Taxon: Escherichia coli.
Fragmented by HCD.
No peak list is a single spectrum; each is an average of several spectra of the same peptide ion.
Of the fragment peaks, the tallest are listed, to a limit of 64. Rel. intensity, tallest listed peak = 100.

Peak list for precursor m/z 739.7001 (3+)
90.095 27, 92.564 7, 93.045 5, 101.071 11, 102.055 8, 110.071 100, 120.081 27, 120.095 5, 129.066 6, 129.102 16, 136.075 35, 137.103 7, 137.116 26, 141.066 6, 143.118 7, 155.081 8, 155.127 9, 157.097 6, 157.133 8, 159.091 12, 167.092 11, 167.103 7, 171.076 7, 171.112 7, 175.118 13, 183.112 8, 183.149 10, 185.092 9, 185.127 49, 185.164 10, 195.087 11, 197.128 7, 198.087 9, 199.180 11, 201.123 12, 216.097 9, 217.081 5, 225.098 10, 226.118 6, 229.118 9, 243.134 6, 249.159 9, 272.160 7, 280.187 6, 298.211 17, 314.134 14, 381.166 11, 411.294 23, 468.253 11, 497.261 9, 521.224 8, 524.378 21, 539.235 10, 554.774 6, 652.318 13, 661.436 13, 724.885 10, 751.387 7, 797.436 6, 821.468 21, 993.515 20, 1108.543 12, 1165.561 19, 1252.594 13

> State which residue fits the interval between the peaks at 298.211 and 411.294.
Peak-to-peak difference 113.083; matches leucine or isoleucine (L/I), residue mass 113.084.

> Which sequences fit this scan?
WGHSAIVNTSGNGDC[+57.0215]HIILR[+10.0083]
Certainty: 99%

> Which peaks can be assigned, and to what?
110.071 -> imm(H), 159.091 -> imm(W), 185.127 -> y1, 272.160 -> int SAI, 298.211 -> y2, 381.166 -> b3, 411.294 -> y3, 497.261 -> y8^2+, 521.224 -> b5-H2O, 524.378 -> y4, 539.235 -> b5, 652.318 -> b6, 661.436 -> y5, 751.387 -> b7, 821.468 -> y6, 993.515 -> y8

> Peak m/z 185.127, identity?
m/z 185.127 is identified as y1, representing the last residue (R), charge 1+.